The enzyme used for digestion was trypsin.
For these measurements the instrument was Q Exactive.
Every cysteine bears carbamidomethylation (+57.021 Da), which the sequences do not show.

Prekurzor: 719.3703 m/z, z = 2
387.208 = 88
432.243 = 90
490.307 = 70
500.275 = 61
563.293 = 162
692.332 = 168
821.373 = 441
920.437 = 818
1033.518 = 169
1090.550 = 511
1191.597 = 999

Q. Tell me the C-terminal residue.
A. Lysine, written K.

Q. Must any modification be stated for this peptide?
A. No modification to report.

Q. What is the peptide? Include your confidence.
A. VFTGIVEEMGEVK
Estimated confidence: 0.99

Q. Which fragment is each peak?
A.
m/z 387.208: b(4)-H2O
m/z 432.243: y(4)
m/z 563.293: y(5)
m/z 692.332: y(6)
m/z 821.373: y(7)
m/z 920.437: y(8)
m/z 1033.518: y(9)
m/z 1090.550: y(10)
m/z 1191.597: y(11)

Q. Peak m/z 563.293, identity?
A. m/z 563.293 is assigned as y(5), that is, the last 5 residues (MGEVK), charge 1+.